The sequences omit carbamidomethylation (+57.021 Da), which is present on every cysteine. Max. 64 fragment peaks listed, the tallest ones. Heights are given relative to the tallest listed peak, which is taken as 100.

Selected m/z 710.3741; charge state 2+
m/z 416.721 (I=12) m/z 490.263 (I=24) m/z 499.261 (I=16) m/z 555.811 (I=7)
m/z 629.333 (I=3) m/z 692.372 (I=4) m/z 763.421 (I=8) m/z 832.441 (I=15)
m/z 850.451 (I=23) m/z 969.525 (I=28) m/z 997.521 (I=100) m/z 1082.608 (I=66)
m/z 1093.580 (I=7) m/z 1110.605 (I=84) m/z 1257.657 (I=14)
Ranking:
#1 NPNRPIASFIFSG (confidence 0.99)
Chemical formula: C65H98N18O18 | Theoretical neutral mass: 1418.7306 Da | Intensity explained: 100% | Bond coverage: 6 of 12 | Observed mass: 1418.734 Da | Residues the ladder does not order: N1-I6, S12-G13
Ions assigned: 692.372 [b_6], 763.421 [b_7], 850.451 [b_8], 997.521 [b_9], 499.261 [b_9++], 1110.605 [b_10], 555.811 [b_10++], 1257.657 [b_11], 629.333 [b_11++], 832.441 [b_8-H2O], 416.721 [b_8-H2O++], 490.263 [b_9-H2O++], 1093.580 [b_10-NH3], 969.525 [a_9], 1082.608 [a_10]

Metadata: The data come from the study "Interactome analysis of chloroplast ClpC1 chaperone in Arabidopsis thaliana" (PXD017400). Sample organism: Arabidopsis thaliana. Recorded for this sample: material: rosette leaf, StrepTactin affinity eluate. Proteins were proteolysed with trypsin. These spectra were measured on Q Exactive.